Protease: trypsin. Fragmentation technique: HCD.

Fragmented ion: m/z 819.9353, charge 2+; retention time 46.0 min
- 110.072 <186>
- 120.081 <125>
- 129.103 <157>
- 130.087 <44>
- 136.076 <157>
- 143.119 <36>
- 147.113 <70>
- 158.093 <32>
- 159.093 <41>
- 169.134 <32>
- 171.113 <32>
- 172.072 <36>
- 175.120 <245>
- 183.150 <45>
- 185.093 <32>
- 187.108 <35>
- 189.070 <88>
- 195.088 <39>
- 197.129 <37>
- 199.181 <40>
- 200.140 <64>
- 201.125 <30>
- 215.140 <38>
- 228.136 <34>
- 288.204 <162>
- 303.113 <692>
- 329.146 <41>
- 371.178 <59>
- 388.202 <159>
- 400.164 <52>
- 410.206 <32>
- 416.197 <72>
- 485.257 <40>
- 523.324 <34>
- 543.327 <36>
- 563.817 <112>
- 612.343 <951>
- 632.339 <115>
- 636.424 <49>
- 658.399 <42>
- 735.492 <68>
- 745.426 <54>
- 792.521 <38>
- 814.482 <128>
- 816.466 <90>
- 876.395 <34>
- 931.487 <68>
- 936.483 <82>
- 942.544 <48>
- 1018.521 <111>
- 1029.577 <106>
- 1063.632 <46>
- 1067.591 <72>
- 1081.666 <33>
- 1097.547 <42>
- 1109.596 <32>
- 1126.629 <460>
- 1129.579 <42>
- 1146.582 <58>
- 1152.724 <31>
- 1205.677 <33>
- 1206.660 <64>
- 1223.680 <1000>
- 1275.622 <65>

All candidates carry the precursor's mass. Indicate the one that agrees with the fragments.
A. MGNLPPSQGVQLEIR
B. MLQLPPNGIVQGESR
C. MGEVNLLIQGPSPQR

Which one? A, MGNLPPSQGVQLEIR. Match counts for b and y ions: 12 for A, 1 for B and 2 for C.

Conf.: secure
Annotation: y1-NH3 (158.093), int. GN (172.072), y1 (175.120), int. PS (185.093), b2 (189.070), int. NL-CO (200.140), int. NL (228.136), y2 (288.204), b3 (303.113), a4 (388.202), int. PPSQ (410.206), b4 (416.197), y10²⁺ (563.817), y11²⁺ (612.343), y7 (814.482), y8 (942.544), y9 (1029.577), y10-NH3 (1109.596), y10 (1126.629), y11-H2O (1205.677), y11-NH3 (1206.660), y11 (1223.680)
Likely interfering peptide: IGRPVLVGTTSVEQSDALSEQLR, charge 3, m/z 819.11; its peaks: b2 (171.113), y5 (632.339), b6 (636.424), b7 (735.492), y6 (745.426), y7 (816.466), y8 (931.487), y9 (1018.521), y10 (1146.582), y11 (1275.622)